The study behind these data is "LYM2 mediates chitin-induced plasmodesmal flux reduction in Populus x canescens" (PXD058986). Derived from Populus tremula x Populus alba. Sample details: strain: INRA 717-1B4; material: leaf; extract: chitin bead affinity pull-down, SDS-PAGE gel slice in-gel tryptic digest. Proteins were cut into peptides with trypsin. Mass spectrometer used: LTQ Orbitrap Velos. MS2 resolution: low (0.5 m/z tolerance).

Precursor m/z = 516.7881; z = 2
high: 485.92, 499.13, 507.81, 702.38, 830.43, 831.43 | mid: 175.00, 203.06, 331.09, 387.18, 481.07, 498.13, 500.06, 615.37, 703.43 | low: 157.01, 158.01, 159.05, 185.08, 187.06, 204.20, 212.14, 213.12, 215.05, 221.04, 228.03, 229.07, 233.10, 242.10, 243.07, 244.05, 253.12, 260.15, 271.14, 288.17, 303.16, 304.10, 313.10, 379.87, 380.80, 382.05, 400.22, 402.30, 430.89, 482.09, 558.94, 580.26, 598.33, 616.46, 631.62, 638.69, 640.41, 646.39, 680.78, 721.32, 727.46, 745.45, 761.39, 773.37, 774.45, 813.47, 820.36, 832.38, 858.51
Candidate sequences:
  TTGASVEVLR | 0.99
Mods: none
Chemical formula: C43H77N13O16
Precursor mass error: +0.5 ppm
Matched intensity: 75%
Backbone bonds with an ion: 7 of 9
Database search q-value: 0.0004
Stretches of unproven order: V6-E7
Peak labels: y8 (830.43); parent-H2O++ (507.81); y6 (702.38); y8 iso1 (831.43); b6-H2O (499.13); b2 (203.06); y1 or a2 (175.00); y5 (615.37); b6-H2O iso1 (500.06); b4 (331.09); y6 iso1 (703.43); y3 (387.18); y2 (288.17); b5-H2O (400.22); y7 (773.37); b3-H2O (242.10); b4-H2O (313.10); b2-H2O (185.08); a4 (303.16); b9 (858.51); y5 iso1 (616.46); b3 (260.15); y7 iso1 (774.45); y2-NH3 (271.14); y5-NH3 (598.33); b7 (646.39); b8 (745.45); y8-NH3 (813.47)